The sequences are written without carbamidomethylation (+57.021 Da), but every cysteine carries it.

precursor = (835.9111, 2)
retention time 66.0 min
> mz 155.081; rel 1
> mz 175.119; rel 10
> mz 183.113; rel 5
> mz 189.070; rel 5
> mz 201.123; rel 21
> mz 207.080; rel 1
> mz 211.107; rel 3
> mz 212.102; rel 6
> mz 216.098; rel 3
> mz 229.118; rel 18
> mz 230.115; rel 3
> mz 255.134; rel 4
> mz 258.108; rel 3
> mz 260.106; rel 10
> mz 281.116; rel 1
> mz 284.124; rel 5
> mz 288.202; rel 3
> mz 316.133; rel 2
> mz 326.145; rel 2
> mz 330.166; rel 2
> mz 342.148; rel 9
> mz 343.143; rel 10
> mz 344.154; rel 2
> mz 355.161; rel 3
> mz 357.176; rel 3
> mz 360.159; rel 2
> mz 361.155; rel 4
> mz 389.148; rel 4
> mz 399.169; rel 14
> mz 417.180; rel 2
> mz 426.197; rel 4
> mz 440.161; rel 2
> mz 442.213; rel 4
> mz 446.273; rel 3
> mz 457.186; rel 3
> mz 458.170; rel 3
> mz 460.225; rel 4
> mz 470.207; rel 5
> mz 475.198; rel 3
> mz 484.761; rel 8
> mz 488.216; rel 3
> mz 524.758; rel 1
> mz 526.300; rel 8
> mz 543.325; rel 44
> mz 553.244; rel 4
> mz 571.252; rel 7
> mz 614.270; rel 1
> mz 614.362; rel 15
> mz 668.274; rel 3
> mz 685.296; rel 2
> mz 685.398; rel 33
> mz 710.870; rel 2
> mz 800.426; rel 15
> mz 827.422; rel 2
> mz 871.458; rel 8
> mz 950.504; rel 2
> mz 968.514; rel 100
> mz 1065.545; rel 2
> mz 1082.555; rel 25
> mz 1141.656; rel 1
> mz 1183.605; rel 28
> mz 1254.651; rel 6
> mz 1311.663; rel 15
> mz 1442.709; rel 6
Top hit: EVMGATNPADAAPGTIR (confidence 0.99)
Formula: C69H115N21O25S
Calculated mass: 1669.8094 Da
Mass error: -1.0 ppm
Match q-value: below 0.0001
Organism: Ruegeria pomeroyi
Neutral mass: 1669.808 Da
Stretches of unproven order: E1-V2, G14-T15
Fragment annotation: {"int PG": 155.081, "y1+": 175.119, "int MG": 189.070, "a2+": 201.123, "b2-H2O+": 211.107, "int NP": 212.102, "int TN": 216.098, "b2+": 229.118, "int GAT": 230.115, "int ADA": 258.108, "int MGA": 260.106, "int PAD": 284.124, "y2+": 288.202, "b3-H2O+": 342.148, "int GATN": 344.154, "int PADA": 355.161, "b3+": 360.159, "int MGAT": 361.155, "b4-H2O+": 399.169, "b4+": 417.180, "int PADAA": 426.197, "y4+": 446.273, "a5+": 460.225, "b5-H2O+": 470.207, "y10++": 484.761, "b5+": 488.216, "y5-NH3+": 526.300, "y5+": 543.325, "b6-H2O+": 571.252, "y6+": 614.362, "b7-H2O+": 685.296, "y7+": 685.398, "y8+": 800.426, "y9+": 871.458, "y10-H2O+": 950.504, "y10+": 968.514, "y11+": 1082.555, "y12+": 1183.605, "y13+": 1254.651, "y14+": 1311.663, "y15+": 1442.709}

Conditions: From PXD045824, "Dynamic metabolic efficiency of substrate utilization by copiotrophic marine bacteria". Species in the dataset: Alteromonas macleodii and Ruegeria pomeroyi DSS-3. The sample: strain: DSS-3; material: cells; medium: acetate. Proteolysis: trypsin. MS used: Orbitrap Fusion.